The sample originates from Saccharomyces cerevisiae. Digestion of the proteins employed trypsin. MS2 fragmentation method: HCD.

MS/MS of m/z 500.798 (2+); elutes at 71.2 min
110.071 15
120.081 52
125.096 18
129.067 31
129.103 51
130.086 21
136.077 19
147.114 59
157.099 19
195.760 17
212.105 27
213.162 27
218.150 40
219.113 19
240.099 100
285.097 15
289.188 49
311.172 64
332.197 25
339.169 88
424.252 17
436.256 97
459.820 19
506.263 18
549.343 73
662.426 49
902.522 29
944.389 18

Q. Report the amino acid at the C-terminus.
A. K = lysine.

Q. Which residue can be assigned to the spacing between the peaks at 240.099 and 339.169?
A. Subtraction gives 99.070, which matches the residue mass of valine (V) (99.068).

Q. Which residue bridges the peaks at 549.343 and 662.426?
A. The gap amounts to 113.083; the matching residue is leucine or isoleucine (L/I) at residue mass 113.084.

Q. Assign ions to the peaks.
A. y1 (147.11), y2 (218.15), y3 (289.19), y4 (436.26), y5 (549.34), y6 (662.43), b2 (240.10), b3 (339.17), y1-18 (129.10), y1-17 (130.09), a2 (212.11), a3 (311.17), internal VL (213.16), internal FA (219.11), internal LFA (332.20), imm. F (120.08)

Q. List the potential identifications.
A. (pyro)-QQVLLFAAK
Confidence: 99%

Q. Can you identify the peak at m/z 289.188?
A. The signal at m/z 289.188 is annotated y3: the last 3 residues (AAK), charge 1+.